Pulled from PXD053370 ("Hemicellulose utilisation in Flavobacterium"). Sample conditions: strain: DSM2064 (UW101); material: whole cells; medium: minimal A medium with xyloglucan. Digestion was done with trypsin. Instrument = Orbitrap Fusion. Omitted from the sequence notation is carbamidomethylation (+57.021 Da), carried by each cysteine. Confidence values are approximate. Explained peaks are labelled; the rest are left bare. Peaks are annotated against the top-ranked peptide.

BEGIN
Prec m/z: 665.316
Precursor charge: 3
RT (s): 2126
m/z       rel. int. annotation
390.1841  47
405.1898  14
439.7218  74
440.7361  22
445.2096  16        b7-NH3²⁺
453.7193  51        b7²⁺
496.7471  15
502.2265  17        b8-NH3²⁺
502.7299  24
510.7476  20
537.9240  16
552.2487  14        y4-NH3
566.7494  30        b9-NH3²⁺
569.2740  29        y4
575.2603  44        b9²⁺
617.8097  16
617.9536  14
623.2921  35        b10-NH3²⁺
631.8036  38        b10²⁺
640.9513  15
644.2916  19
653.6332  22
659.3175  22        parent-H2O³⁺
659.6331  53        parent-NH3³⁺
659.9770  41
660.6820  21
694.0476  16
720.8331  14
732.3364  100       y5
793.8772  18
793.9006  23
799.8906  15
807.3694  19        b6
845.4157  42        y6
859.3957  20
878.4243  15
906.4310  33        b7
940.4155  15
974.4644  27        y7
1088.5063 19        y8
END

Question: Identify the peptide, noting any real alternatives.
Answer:
1. ERKDDYVNELYQYMK, high

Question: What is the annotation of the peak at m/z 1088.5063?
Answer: For m/z 1088.5063, the assignment is y8: the last 8 residues (NELYQYMK), charge 1+.

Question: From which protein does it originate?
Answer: tRNA--hydroxylase (NU08_1981, A0A444VZZ5, Flavobacterium anhuiense), residues 85 to 99.